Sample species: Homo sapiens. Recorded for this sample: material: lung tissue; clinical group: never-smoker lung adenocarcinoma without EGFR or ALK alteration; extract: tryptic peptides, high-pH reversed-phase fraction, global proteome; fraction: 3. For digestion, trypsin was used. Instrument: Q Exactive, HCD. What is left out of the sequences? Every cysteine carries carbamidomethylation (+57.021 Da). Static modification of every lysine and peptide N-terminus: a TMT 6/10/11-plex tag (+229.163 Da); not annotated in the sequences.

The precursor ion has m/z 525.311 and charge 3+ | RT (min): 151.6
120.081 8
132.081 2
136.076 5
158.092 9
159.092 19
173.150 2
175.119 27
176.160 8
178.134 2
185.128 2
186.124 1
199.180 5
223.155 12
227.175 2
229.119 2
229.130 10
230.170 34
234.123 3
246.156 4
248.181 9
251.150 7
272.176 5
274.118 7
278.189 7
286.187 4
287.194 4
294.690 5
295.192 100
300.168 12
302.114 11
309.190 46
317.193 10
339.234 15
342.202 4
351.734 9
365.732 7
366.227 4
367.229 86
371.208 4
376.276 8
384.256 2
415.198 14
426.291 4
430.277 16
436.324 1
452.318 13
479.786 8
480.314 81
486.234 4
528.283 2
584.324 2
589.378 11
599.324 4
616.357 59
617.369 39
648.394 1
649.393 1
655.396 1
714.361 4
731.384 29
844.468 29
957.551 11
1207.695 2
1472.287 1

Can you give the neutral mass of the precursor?
(m/z − 1.00728) × 3 = 1572.911 Da.

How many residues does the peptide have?
Residue count: 11.

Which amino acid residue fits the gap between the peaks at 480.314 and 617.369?
The gap amounts to 137.055; the matching residue is histidine (H) at residue mass 137.059.

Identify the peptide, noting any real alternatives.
{"HLHLLDWLAAR": 0.99}

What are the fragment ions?
* 158.092 = y1-NH3
* 159.092 = imm. W
* 175.119 = y1
* 185.128 = internal LA
* 199.180 = internal LL-CO
* 223.155 = internal LH-CO
* 227.175 = internal LL
* 229.119 = internal LD
* 229.130 = y2-NH3
* 230.170 = tag ion
* 246.156 = y2
* 251.150 = internal LH
* 274.118 = internal DW-CO
* 300.168 = y3-NH3
* 302.114 = internal DW
* 309.190 = b3(2+)
* 317.193 = y3
* 339.234 = a1
* 342.202 = internal LLD
* 365.732 = b4(2+)
* 367.229 = b1
* 371.208 = internal WLA
* 415.198 = internal LDW
* 430.277 = y4
* 452.318 = a2
* 479.786 = b6(2+)
* 480.314 = b2
* 486.234 = internal DWLA
* 528.283 = internal LLDW
* 589.378 = a3
* 599.324 = y5-NH3
* 616.357 = y5
* 617.369 = b3
* 714.361 = y6-NH3
* 731.384 = y6
* 844.468 = y7
* 957.551 = y8
* 1207.695 = y10

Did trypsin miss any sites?
None.

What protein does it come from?
Acetylgalactosaminyl-O-glycosyl-glycoprotein beta-1,3-N-acetylglucosaminyltransferase (B3GNT6, Q6ZMB0), residues 201 to 211.

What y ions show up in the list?
y1, y2, y3, y4, y5, y6, y7, y8 and y10.